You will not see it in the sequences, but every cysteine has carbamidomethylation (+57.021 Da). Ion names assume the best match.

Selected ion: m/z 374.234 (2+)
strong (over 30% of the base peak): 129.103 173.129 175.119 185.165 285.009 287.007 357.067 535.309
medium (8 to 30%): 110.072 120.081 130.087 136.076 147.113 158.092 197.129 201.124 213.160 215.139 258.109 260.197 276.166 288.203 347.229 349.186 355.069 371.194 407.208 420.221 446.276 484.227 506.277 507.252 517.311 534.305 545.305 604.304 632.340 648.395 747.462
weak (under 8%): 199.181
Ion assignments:
129.103	y1-H2O
130.087	y1-NH3
147.113	y1
185.165	a2
213.160	b2
260.197	y2
347.229	y3
535.309	y5
648.395	y6
747.462	precursor
Assignment: VISTSLK
Probability: 98%
Modifications: none
Formula: C33H62N8O11
Calculated mass: 746.4538 Da
Protein match: Phosphodiesterase (Tb09.160.3630, Q38F42)
Residues: 197-203

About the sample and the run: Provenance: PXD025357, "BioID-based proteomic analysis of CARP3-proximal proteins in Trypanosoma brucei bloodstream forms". The biological source of the sample is Trypanosoma brucei. Sample details: material: cells; time: bloodstream form. The protease used was trypsin. Spectra from Q Exactive. Multiply charged fragments may be listed at their singly charged m/z, since the data were charge-deconvoluted.